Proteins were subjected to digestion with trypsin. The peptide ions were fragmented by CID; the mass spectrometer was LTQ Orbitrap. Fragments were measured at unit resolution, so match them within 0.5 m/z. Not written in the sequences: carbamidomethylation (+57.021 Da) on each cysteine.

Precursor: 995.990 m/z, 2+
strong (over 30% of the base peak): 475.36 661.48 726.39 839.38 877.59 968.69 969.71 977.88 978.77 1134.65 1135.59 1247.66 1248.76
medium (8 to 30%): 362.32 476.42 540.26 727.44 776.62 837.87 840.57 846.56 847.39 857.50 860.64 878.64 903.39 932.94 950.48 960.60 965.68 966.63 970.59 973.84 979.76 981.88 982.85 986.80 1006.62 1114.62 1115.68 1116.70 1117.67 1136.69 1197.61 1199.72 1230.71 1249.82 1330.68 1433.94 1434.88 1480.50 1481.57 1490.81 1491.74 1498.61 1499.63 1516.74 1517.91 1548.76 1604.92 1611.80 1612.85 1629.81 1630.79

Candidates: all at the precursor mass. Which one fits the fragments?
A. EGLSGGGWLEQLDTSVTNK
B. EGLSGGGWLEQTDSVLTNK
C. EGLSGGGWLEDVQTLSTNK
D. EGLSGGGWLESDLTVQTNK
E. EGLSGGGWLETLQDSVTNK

EGLSGGGWLEQTDSVLTNK, candidate B. Totals of matched b and y ions: 13 for A, 18 for B, 11 for C, 11 for D and 11 for E.

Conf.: 99%
Marked peaks: 362.32 -> y(3), 475.36 -> y(4), 661.48 -> y(6), 776.62 -> y(7), 877.59 -> y(8), 1134.65 -> y(10), 1247.66 -> y(11), 1433.94 -> y(12), 1490.81 -> y(13), 1604.92 -> y(15), 846.56 -> y(16)(2+), 857.50 -> b(9), 1114.62 -> b(11), 1330.68 -> b(13), 1516.74 -> b(15), 1629.81 -> b(16), 1117.67 -> y(10)-NH3, 1230.71 -> y(11)-NH3, 540.26 -> b(7)-H2O, 726.39 -> b(8)-H2O, 1197.61 -> b(12)-H2O, 1611.80 -> b(16)-H2O, 476.42 -> y(4)+i, 727.44 -> b(8)-H2O+i, 878.64 -> y(8)+i, 1135.59 -> y(10)+i, 1248.76 -> y(11)+i, 1434.88 -> y(12)+i, 1491.74 -> y(13)+i, 1517.91 -> b(15)+i, 1630.79 -> b(16)+i